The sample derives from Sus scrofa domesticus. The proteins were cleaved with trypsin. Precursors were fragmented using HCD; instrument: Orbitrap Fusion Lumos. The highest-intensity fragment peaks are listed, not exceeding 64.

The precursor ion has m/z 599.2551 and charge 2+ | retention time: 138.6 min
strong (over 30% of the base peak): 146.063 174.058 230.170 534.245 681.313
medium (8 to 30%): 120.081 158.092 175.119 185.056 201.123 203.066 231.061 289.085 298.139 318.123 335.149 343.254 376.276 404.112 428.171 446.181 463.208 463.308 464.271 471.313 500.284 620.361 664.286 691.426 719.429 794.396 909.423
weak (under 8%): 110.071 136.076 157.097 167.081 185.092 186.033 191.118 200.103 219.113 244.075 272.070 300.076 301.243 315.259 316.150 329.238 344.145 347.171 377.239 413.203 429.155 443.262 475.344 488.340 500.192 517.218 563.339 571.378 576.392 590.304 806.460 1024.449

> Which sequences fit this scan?
* [+42.0106]-MDDIFAQC[+57.0215]R 0.99

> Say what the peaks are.
120.08: imm. F, 146.06: a1, 158.09: y1-NH3, 174.06: b1, 175.12: y1, 191.12: internal FA-CO, 200.10: internal AQ, 203.07: internal DD-CO, 219.11: internal FA, 231.06: internal DD, 289.09: b2, 318.12: y2-NH3, 335.15: y2, 344.15: internal DDI, 347.17: internal FAQ, 404.11: b3, 446.18: y3-NH3, 463.21: y3, 517.22: y4-NH3, 534.25: y4, 664.29: y5-NH3, 681.31: y5, 794.40: y6, 909.42: y7, 1024.45: y8

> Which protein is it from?
Scaffold protein ILK (ILK, I3L9C8), residues 1 to 9.

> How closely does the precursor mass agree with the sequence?
The error is +0.2 ppm relative to the theoretical m/z of 599.2550.

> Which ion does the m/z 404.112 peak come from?
Identity of m/z 404.112: b3 - the first 3 residues (MDD), charge 1+.

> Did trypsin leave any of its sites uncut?
None present.